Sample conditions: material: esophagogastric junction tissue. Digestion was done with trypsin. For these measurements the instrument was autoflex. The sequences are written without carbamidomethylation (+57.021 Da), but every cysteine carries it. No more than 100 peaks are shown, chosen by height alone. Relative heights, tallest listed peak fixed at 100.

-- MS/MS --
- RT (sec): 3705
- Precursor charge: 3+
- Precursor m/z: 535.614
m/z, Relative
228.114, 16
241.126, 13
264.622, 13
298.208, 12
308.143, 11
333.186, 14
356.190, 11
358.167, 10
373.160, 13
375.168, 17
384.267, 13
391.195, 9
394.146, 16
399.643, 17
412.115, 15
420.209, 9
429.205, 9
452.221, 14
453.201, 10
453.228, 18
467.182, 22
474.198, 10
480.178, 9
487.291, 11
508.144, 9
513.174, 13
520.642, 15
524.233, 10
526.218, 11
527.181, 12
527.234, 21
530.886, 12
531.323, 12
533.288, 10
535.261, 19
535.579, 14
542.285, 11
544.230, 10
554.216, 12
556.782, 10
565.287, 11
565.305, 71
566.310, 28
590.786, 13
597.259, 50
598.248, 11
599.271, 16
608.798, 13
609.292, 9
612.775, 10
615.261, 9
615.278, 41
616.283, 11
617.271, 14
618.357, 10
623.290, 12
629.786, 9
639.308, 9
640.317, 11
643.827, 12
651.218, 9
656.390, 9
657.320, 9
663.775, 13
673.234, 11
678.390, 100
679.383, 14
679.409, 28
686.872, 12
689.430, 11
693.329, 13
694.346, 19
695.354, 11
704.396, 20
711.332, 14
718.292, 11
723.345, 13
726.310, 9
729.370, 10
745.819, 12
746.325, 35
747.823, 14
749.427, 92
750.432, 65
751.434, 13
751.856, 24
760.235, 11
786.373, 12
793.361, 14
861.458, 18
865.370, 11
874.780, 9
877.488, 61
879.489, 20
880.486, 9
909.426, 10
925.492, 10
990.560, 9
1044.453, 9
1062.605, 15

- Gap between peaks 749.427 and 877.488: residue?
  A difference of 128.061 is observed; it matches glutamine (Q), residue mass 128.059.

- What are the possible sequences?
  ADANTAAIQAILYNR
ID confidence: high

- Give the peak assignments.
  452.221  y3
565.305  y4
678.390  y5
749.427  y6
877.488  y7
990.560  y8
544.230  b6
615.278  b7
526.218  b6-H2O
597.259  b7-H2O
598.248  b7-NH3
711.332  b8-NH3
909.426  b10-H2O
358.167  internal-ANTA
391.195  internal-LYN
566.310  y4 isotope
616.283  b7 isotope
750.432  y6 isotope
751.434  y6 2nd isotope

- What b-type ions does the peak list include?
  b6 and b7.

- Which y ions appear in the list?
  y3, y4, y5, y6, y7 and y8.

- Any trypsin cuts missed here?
  Missed sites: 0.